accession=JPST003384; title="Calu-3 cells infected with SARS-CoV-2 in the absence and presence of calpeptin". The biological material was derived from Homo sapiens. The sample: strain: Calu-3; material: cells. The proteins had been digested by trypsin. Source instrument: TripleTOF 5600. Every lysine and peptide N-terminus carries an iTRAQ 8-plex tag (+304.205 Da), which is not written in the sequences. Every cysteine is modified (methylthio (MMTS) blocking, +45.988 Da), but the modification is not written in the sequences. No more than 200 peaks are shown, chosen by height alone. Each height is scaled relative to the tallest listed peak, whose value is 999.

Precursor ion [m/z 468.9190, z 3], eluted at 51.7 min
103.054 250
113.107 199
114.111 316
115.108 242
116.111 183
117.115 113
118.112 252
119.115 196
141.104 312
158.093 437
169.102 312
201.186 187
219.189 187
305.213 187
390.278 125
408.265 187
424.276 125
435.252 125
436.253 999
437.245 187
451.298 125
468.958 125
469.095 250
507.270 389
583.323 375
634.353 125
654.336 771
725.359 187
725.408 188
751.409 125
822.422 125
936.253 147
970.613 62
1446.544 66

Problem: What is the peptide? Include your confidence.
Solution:
1. MFPAFGFGAR (99%)

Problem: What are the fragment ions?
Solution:
- reporter ion, 113.107
- reporter ion, 114.111
- reporter ion, 115.108
- reporter ion, 116.111
- reporter ion, 117.115
- reporter ion, 118.112
- reporter ion, 119.115
- y1-17, 158.093
- whole tag, 305.213
- a1, 408.265
- b1, 436.253
- y5, 507.270
- b2, 583.323
- y6, 654.336
- y7, 725.359
- b4, 751.409
- y8, 822.422

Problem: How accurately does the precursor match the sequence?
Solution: That is an error of +1.8 ppm, since the calculated m/z is 468.9182.

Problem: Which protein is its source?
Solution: Copine-4 (CPNE4, Q96A23), residues 357 to 366.

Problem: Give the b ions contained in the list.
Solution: b1, b2 and b4.